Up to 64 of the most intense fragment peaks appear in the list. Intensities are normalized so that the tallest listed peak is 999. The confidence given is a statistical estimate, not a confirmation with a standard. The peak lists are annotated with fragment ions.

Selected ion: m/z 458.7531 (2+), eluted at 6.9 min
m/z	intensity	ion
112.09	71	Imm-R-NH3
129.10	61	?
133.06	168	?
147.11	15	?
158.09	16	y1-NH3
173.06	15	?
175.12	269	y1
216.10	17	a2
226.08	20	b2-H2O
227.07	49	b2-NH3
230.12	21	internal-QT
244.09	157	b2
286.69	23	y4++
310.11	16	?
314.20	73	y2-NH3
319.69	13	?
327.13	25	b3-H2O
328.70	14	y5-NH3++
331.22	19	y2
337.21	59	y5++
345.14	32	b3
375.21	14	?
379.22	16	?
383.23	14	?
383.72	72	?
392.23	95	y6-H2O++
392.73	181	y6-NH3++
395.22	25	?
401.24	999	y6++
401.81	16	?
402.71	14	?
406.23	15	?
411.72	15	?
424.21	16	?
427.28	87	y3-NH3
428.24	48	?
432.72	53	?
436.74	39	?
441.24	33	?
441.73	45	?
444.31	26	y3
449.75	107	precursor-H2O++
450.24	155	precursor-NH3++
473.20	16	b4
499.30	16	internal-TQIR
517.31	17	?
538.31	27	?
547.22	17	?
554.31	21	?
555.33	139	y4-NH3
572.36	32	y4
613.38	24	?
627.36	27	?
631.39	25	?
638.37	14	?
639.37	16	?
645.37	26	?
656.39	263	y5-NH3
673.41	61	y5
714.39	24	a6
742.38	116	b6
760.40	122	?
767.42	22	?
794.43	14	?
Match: DQTQIRR
Probability: 99%
Modified residues: none; Calculated monoisotopic mass: 915.4886 Da; Precursor mass error: +3.3 ppm; Explained intensity: 74%; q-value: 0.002; Termini: one end was not made by the enzyme; Order not fixed by the main ion series: none

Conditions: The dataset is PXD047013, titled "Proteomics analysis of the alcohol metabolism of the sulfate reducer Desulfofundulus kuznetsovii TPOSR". Sample from Desulfofundulus sp. TPOSR. Sample details: strain: TPOSR (DSM 110707); genome: GCF_011393055.1; material: cells; treatment: lactate (20 mM) as electron donor; time: mid-exponential phase. For digestion, trypsin was used. Recorded with HCD fragmentation (instrument: Orbitrap Exploris 480).